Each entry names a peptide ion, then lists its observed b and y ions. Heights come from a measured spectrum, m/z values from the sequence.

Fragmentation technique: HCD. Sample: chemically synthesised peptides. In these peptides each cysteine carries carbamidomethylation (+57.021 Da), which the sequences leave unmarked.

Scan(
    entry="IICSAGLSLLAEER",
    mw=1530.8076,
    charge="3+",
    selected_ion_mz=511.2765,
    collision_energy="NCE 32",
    x=[175.119, 217.106, 227.175, 304.162, 309.166, 365.708, 387.206, 409.224, 504.241, 545.275, 602.297, 617.325, 715.381, 730.409, 802.413, 817.441, 915.497, 930.525, 987.547, 1058.584, 1145.616, 1228.661],
    h=[23, 1, 14, 30, 10, 2, 100, 1, 90, 3, 16, 52, 7, 12, 6, 13, 1, 1, 3, 2, 1, 1],
    annotation=["y1", "y3^2", "b2", "y2", "y5^2", "y6^2", "b3", "y7^2", "y4", "b5", "b6", "y5", "b7", "y6", "b8", "y7", "b9", "y8", "y9", "y10", "y11", "b12"]
)

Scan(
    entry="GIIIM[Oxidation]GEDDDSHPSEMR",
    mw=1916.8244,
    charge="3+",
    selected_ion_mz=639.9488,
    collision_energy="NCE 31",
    x=[171.113, 175.119, 284.197, 306.159, 310.147, 378.677, 397.281, 422.193, 435.202, 479.706, 522.234, 544.316, 594.733, 619.287, 650.280, 659.254, 687.765, 756.346, 761.283, 817.825, 843.378, 958.405, 1073.432, 1188.459, 1374.523, 1521.558],
    h=[24, 56, 54, 5, 2, 1, 2, 10, 1, 1, 11, 3, 4, 100, 2, 6, 74, 7, 49, 11, 18, 9, 16, 2, 5, 3],
    annotation=["b2", "y1", "b3", "y2", "y5^2", "y6^2", "b4", "y7^2", "y3", "y8^2", "y4", "b5", "y10^2", "y5", "b12^2", "y11^2", "y12^2", "y6", "y13^2", "y14^2", "y7", "y8", "y9", "y10", "y12", "y13"]
)

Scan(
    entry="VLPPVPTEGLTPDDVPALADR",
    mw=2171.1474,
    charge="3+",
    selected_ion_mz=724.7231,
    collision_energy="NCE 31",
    x=[175.119, 181.095, 213.160, 290.146, 310.213, 321.682, 361.183, 371.216, 407.265, 474.267, 506.334, 534.770, 545.304, 585.293, 603.386, 642.357, 704.434, 741.425, 785.391, 833.477, 833.918, 856.452, 883.452, 890.498, 971.479, 980.505, 1003.582, 1068.532, 1104.630, 1169.580, 1282.664, 1339.685, 1431.737, 1530.805],
    h=[21, 1, 13, 3, 1, 28, 10, 2, 1, 12, 1, 14, 7, 2, 1, 100, 1, 11, 1, 2, 3, 11, 1, 2, 10, 7, 3, 37, 4, 2, 1, 1, 1, 1],
    annotation=["y1", "y3^2", "b2", "y2", "b3", "y6^2", "y3", "y7^2", "b4", "y4", "b5", "y10^2", "y5", "y11^2", "b6", "y6", "b7", "y7", "y15^2", "b8", "y16^2", "y8", "y17^2", "b9", "y9", "y19^2", "b10", "y10", "b11", "y11", "y12", "y13", "b14", "b15"]
)

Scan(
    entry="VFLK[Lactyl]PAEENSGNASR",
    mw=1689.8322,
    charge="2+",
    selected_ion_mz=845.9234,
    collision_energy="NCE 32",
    x=[175.119, 247.144, 262.151, 333.188, 360.228, 504.252, 560.344, 566.255, 591.284, 657.397, 666.313, 705.327, 834.370, 963.413, 1034.450, 1131.503, 1331.619, 1444.703],
    h=[4, 36, 2, 3, 12, 2, 7, 13, 2, 1, 12, 5, 6, 4, 6, 100, 7, 3],
    annotation=["y1", "b2", "y2", "y3", "b3", "y5", "b4", "y11^2", "y6", "b5", "y12^2", "y7", "y8", "y9", "y10", "y11", "y12", "y13"]
)

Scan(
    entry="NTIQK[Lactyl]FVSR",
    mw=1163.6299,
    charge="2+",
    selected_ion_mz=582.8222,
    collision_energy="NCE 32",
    x=[175.119, 216.098, 262.151, 329.182, 354.706, 418.735, 457.241, 475.277, 508.288, 657.357, 708.404, 836.462, 949.547],
    h=[59, 54, 27, 24, 2, 7, 12, 2, 39, 7, 40, 100, 22],
    annotation=["y1", "b2", "y2", "b3", "y5^2", "y6^2", "b4", "y7^2", "y4", "b5", "y5", "y6", "y7"]
)

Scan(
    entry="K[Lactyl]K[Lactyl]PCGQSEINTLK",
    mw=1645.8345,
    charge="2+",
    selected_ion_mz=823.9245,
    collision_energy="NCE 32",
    x=[147.113, 260.197, 361.245, 401.239, 465.721, 475.287, 498.292, 586.784, 588.372, 623.808, 643.806, 658.323, 715.344, 717.414, 804.446, 932.505, 989.526, 1246.610, 1286.604],
    h=[24, 2, 8, 100, 2, 18, 5, 6, 7, 6, 13, 1, 1, 4, 10, 7, 19, 1, 23],
    annotation=["y1", "y2", "y3", "b2", "b7^2", "y4", "b3", "b9^2", "y5", "y11^2", "b10^2", "b4", "b5", "y6", "y7", "y8", "y9", "y11", "b10"]
)

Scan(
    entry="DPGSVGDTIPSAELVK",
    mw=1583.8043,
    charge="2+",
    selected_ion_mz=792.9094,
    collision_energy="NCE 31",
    x=[147.113, 213.087, 246.181, 270.108, 357.140, 359.265, 456.209, 488.308, 513.230, 559.345, 628.257, 646.377, 729.305, 735.396, 743.430, 842.389, 856.514, 957.562, 1026.474, 1072.589, 1129.610, 1226.554, 1228.678, 1315.710, 1372.732, 1438.706],
    h=[20, 37, 11, 34, 59, 10, 16, 11, 17, 5, 8, 6, 14, 7, 100, 14, 21, 17, 1, 14, 96, 2, 19, 6, 9, 1],
    annotation=["y1", "b2", "y2", "b3", "b4", "y3", "b5", "y4", "b6", "y5", "b7", "y6", "b8", "y15^2", "y7", "b9", "y8", "y9", "b11", "y10", "y11", "b13", "y12", "y13", "y14", "b15"]
)

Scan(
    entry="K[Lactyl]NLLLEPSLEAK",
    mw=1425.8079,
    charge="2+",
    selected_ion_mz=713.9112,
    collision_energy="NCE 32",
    x=[147.113, 218.150, 315.166, 347.193, 428.250, 460.277, 484.277, 541.334, 644.361, 654.419, 773.404, 783.461, 886.488, 999.572, 1080.630, 1112.656, 1209.672, 1226.699],
    h=[69, 11, 72, 9, 61, 2, 1, 11, 100, 3, 17, 4, 51, 26, 1, 11, 2, 5],
    annotation=["y1", "y2", "b2", "y3", "b3", "y4", "b8^2", "b4", "y6", "b5", "y7", "b6", "y8", "y9", "b9", "y10", "b10", "y11"]
)

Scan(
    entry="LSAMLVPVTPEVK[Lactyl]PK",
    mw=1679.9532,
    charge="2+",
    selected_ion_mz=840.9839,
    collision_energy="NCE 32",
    x=[147.113, 201.123, 244.166, 272.160, 403.201, 435.750, 444.282, 516.285, 533.811, 543.350, 583.345, 615.353, 769.445, 870.493, 912.522, 1066.614, 1138.618, 1165.683, 1278.767],
    h=[21, 15, 7, 19, 30, 1, 15, 16, 3, 5, 8, 7, 19, 4, 1, 100, 1, 3, 7],
    annotation=["y1", "b2", "y2", "b3", "b4", "y7^2", "y3", "b5", "y9^2", "y4", "y10^2", "b6", "y6", "y7", "b9", "y9", "b11", "y10", "y11"]
)

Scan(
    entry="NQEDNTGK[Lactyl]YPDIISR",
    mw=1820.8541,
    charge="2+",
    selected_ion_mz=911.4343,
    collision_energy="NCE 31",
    x=[175.119, 243.109, 262.151, 372.151, 375.235, 480.207, 487.178, 488.319, 601.221, 603.346, 700.399, 702.269, 759.290, 824.378, 863.462, 959.406, 1063.578, 1120.600, 1221.647, 1335.690, 1450.717, 1560.718, 1579.760],
    h=[52, 39, 32, 13, 20, 2, 8, 15, 50, 5, 100, 4, 2, 2, 48, 3, 18, 24, 14, 5, 12, 1, 1],
    annotation=["y1", "b2", "y2", "b3", "y3", "b8^2", "b4", "y4", "b5", "y5", "y6", "b6", "b7", "b14^2", "y7", "b8", "y8", "y9", "y10", "y11", "y12", "b13", "y13"]
)